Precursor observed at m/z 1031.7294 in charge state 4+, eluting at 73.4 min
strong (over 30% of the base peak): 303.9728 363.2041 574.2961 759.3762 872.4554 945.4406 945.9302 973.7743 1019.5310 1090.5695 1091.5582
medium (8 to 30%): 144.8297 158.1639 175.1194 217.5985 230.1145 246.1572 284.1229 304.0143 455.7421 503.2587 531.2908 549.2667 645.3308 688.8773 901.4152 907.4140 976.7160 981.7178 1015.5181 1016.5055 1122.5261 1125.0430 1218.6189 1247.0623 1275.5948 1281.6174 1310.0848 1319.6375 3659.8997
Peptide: DAPPPAPAPQTASPTEEDRM[Oxidation]PPYDEQTQAFINAAQEAR
How sure: fairly high, 90%
Close rivals: none close
PTMs: oxidation on M20 | Chemical formula: C176H267N49O64S | Monoisotopic mass: 4122.8865 Da | Precursor error: +0.5 ppm | Share of listed intensity explained: 55% | Cleavages seen: 12 of 37 | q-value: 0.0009 | Protein match: Glucosidase 2 subunit beta (PRKCSH, Q28034) | Location: 342-379
Matched peaks: [(175.1194, "y1"), (246.1572, "y2"), (503.2587, "y4"), (574.2961, "y5"), (645.3308, "y6"), (759.3762, "y7"), (872.4554, "y8"), (1019.5310, "y9"), (1090.5695, "y10"), (1218.6189, "y11"), (284.1229, "b3"), (549.2667, "b6"), (1281.6174, "b14-NH3"), (230.1145, "internal QT"), (363.2041, "internal APPP"), (531.2908, "internal PPPAPA")]

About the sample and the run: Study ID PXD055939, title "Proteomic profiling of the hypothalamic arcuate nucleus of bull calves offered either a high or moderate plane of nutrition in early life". Organism(s): Bos taurus. Recorded for this sample: material: hypothalamic arcuate nucleus. The proteins had been digested by trypsin. The spectra come from Q Exactive HF, and fragmentation was by HCD.